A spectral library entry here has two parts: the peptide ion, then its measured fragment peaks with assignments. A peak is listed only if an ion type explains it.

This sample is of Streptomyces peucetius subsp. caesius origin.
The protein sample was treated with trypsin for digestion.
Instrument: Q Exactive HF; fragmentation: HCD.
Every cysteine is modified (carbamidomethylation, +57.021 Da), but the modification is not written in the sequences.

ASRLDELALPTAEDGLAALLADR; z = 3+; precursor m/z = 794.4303
171.113 144 int(GL)
175.119 410 y1
181.097 167 y3++
199.108 158 int(PT)
201.088 95 int(AE)
290.147 70 y2
361.184 182 y3
399.188 117 int(PTAE)
474.269 236 y4
514.215 154 int(PTAED)
543.290 140 b5
571.236 84 int(PTAEDG)
587.353 217 y5
658.389 425 y6
672.335 121 b6
706.869 70 y14++
729.426 552 y7
785.417 179 b7
828.462 114 a8
842.508 98 y8
856.454 791 b8
899.530 383 y9
941.542 412 a9
969.537 999 b9
1014.558 282 y10
1143.606 207 y11
1214.643 187 y12
1315.682 70 y13
1394.721 66 y14-H2O
1412.737 272 y14
Estimated probability: 0.99